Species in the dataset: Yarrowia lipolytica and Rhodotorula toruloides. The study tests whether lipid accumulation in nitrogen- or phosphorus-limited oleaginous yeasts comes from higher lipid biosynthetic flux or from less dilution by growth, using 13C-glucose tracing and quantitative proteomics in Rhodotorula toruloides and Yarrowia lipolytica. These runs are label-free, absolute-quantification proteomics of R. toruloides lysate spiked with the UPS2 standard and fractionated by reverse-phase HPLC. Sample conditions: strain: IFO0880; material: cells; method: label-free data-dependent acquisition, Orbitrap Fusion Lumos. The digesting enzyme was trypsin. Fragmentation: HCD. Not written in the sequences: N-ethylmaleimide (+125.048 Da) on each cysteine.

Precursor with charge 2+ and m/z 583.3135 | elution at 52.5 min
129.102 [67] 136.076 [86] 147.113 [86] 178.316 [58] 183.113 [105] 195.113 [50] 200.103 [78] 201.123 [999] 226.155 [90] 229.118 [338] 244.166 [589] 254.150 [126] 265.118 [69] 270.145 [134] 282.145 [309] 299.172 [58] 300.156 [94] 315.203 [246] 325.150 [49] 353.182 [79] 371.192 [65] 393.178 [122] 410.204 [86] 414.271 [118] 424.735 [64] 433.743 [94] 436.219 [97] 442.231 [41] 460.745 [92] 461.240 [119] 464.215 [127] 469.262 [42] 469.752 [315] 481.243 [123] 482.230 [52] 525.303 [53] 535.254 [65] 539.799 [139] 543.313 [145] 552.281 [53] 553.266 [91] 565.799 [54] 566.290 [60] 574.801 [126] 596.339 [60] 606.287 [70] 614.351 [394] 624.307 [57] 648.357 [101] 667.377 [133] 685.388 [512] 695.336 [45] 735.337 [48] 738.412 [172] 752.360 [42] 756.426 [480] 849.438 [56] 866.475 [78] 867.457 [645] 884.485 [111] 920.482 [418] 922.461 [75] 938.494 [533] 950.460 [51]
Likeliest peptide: not identified
Neutral mass: 1164.612 Da